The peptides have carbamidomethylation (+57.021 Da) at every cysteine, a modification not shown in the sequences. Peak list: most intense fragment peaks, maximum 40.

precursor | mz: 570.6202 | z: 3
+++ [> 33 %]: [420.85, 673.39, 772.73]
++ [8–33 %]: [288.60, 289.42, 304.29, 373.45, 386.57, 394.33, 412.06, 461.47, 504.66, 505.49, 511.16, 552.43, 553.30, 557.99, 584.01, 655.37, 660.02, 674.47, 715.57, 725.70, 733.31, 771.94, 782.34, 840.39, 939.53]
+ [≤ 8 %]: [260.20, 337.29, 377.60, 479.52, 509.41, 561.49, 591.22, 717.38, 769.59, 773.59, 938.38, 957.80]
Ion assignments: [(260.20, "y2"), (337.29, "y6++"), (373.45, "y3"), (420.85, "b9-H3PO4++"), (479.52, "y9++"), (655.37, "b7-H3PO4"), (673.39, "y6"), (674.47, "y6 M+1"), (715.57, "y14++"), (769.59, "b8-H3PO4"), (771.94, "y15++"), (772.73, "y7"), (782.34, "b15++"), (840.39, "b9-H3PO4"), (938.38, "b9"), (939.53, "b10-H3PO4"), (957.80, "y9")]
Proposed sequence: S[+79.9663]LSANEANAVQATLLK, 85%; alternatively SLS[+79.9663]ANEANAVQATLLK, 10%
The doubt is over which residue is modified.
Theoretical neutral mass: 1708.8397 Da
Precursor mass error: -0.5 ppm
Explained intensity: 57%
Precursor neutral mass: 1708.839 Da

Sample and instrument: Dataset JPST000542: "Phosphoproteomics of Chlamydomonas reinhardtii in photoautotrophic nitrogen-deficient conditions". Sample conditions: organism: Chlamydomonas reinhardtii; material: cells; genotype: tar1-1 mutant; medium: photoautotrophic, nitrogen-deficient, air with 5% CO2. Protease: trypsin. The experiment used LTQ Orbitrap as its mass spectrometer. Fragment m/z values are accurate only to about 0.5.